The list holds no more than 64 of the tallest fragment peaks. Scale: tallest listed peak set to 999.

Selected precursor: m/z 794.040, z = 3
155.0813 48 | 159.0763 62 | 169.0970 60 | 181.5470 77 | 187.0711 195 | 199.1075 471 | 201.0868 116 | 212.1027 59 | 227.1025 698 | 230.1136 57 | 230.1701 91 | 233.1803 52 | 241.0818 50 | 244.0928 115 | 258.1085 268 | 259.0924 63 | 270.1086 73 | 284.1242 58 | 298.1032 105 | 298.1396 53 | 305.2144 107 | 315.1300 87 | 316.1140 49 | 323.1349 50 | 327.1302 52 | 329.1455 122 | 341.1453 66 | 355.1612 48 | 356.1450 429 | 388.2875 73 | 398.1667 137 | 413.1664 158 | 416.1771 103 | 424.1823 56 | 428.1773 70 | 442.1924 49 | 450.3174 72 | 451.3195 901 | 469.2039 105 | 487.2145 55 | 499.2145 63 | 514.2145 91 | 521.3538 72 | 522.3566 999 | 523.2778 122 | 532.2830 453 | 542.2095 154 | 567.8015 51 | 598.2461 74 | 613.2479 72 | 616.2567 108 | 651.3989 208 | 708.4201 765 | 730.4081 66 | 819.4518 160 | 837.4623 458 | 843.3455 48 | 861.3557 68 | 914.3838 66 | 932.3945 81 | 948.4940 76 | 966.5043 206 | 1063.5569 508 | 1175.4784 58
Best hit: AGEASAESTGAADGAAPEEGEAK[+304.2071]
Confidence in the match: high, 99%
Runners-up: n/a
Monoisotopic mass: 2379.0998 Da
Protein: Brain acid soluble protein 1 (Basp1, Q91XV3)
Species: Mus musculus
Precursor neutral mass: 2379.098 Da
Residues the ladder does not order: A1-E3, S8-G10, A12-G14
Annotated peaks:
155.0813 48 (none) | 159.0763 62 (int(AS)) | 169.0970 60 (int(AP)) | 181.5470 77 (none) | 187.0711 195 (int(GE)) | 199.1075 471 (int(PE-CO)) | 201.0868 116 (int(EA)) | 212.1027 59 (none) | 227.1025 698 (int(PE)) | 230.1136 57 (a3) | 230.1701 91 (none) | 233.1803 52 (none) | 241.0818 50 (int(EE-H2O)) | 244.0928 115 (int(ADG)) | 258.1085 268 (b3) | 259.0924 63 (int(EE)) | 270.1086 73 (none) | 284.1242 58 (none) | 298.1032 105 (int(EEG-H2O)) | 298.1396 53 (int(APE)) | 305.2144 107 (tag ion) | 315.1300 87 (int(GAAD)) | 316.1140 49 (int(EEG)) | 323.1349 50 (none) | 327.1302 52 (none) | 329.1455 122 (b4) | 341.1453 66 (none) | 355.1612 48 (none) | 356.1450 429 (int(PEE)) | 388.2875 73 (none) | 398.1667 137 (b5-H2O) | 413.1664 158 (int(PEEG)) | 416.1771 103 (b5) | 424.1823 56 (none) | 428.1773 70 (none) | 442.1924 49 (none) | 450.3174 72 (none) | 451.3195 901 (y1) | 469.2039 105 (b6-H2O) | 487.2145 55 (b6) | 499.2145 63 (none) | 514.2145 91 (none) | 521.3538 72 (none) | 522.3566 999 (y2) | 523.2778 122 (y7-H2O²⁺) | 532.2830 453 (y7²⁺) | 542.2095 154 (int(PEEGE)) | 567.8015 51 (y8²⁺) | 598.2461 74 (b7-H2O) | 613.2479 72 (int(PEEGEA)) | 616.2567 108 (b7) | 651.3989 208 (y3) | 708.4201 765 (y4) | 730.4081 66 (none) | 819.4518 160 (y5-H2O) | 837.4623 458 (y5) | 843.3455 48 (b10-H2O) | 861.3557 68 (b10) | 914.3838 66 (b11-H2O) | 932.3945 81 (b11) | 948.4940 76 (y6-H2O) | 966.5043 206 (y6) | 1063.5569 508 (y7) | 1175.4784 58 (b14)

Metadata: Sample organism: Mus musculus. Sample details: material: cerebellum; tmt mix: wild type and Fmr1 knockout. For digestion, trypsin was used. Instrument: Orbitrap Eclipse, HCD.